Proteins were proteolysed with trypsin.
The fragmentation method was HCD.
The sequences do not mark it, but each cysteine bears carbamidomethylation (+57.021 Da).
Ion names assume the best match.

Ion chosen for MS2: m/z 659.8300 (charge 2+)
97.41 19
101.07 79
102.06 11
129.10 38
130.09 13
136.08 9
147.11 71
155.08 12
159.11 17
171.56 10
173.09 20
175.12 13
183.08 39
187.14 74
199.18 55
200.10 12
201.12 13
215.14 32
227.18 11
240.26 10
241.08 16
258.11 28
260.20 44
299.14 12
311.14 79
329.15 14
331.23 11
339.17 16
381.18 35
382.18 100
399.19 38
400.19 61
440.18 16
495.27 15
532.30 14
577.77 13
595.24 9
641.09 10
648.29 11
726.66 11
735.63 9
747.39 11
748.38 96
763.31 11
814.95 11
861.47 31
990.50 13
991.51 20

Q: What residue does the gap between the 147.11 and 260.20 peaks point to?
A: The gap comes to 113.09. The residue that fits is leucine or isoleucine (L/I), residue mass 113.08.

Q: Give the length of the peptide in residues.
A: It has 12 residues.

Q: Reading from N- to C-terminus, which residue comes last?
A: Lysine (K).

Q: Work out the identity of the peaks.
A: [(147.11, "y(1)+ +K"), (260.20, "y(2)+ +I"), (331.23, "y(3)+ +A"), (532.30, "y(5)+ +NS"), (748.38, "y(7)+ +SQ[Deamidated]"), (861.47, "y(8)+ +L"), (990.50, "y(9)+ +E"), (329.15, "b(3)+ +EAQ"), (129.10, "y(1)-H2O+"), (130.09, "y(1)-NH3+"), (183.08, "b(2)-H2O+"), (311.14, "b(3)-H2O+"), (440.18, "b(4)-H2O+"), (102.06, "a(1)+"), (173.09, "a(2)+"), (101.07, "immonium Q")]

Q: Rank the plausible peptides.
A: EAQELSQ[Deamidated]NSAIK, good, 90%; EAQELSQN[Deamidated]SAIK, speculative, 10%
The peaks do not settle the modification site.

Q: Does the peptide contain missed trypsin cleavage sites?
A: None.

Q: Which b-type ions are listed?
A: b3.

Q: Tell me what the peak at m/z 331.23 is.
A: The m/z 331.23 peak is y(3)+, meaning the last 3 residues (AIK), charge 1+.